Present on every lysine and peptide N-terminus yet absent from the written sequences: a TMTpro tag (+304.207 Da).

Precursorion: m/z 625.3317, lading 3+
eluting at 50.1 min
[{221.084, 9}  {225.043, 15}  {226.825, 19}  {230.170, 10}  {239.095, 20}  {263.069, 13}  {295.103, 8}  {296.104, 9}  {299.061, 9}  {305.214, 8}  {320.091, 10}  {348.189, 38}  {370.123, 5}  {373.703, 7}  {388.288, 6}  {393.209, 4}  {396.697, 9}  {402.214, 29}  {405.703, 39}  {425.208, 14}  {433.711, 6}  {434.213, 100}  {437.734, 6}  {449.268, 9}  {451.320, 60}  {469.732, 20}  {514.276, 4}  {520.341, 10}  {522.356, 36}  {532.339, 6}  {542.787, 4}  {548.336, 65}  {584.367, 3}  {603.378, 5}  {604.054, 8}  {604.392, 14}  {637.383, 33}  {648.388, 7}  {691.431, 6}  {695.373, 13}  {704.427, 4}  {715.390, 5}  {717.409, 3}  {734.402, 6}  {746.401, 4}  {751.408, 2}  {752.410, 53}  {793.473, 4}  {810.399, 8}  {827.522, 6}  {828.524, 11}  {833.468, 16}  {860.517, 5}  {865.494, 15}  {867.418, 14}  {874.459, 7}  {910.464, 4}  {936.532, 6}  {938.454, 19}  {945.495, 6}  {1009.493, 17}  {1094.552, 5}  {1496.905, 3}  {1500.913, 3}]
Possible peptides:
1. SGVM(+15.99)DGAALDDAK (99%)
Modifications: oxidation on M4; Elemental formula: C66[13C]14H134N16[15N]4O28S; Calculated mass: 1872.9748 Da; Precursor mass error: -0.8 ppm; Backbone bonds with an ion: 11 of 12; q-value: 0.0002; Protein match: Large ribosomal subunit protein uL10 (rplJ, Q6MJ05); Observed mass: 1872.973 Da; Order not shown by the fragments: S1-G2
What each peak is:
305.214	cleaved tag
320.091	internal-M(+15.99)DG
449.268	b2
451.320	y1
520.341	a3
522.356	y2
548.336	b3
637.383	y3
695.373	b4
734.402	y4-H2O
746.401	b5-CH4SO
752.410	y4
810.399	b5
865.494	y5
867.418	b6
874.459	b7-CH4SO
910.464	a7
936.532	y6
938.454	b7
945.495	b8-CH4SO
1009.493	b8

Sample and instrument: Biological source: Bdellovibrio bacteriovorus HD100. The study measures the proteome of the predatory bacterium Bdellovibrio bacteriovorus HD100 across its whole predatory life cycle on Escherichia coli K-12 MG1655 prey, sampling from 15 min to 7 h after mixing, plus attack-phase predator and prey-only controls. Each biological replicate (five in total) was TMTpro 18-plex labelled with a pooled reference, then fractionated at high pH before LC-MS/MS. Sample details: strain: HD100 and K-12 MG1655; material: cell pellet; genotype: wild type; medium: Ca/HEPES buffer. The digesting enzyme was trypsin. MS instrument: Orbitrap Fusion Lumos.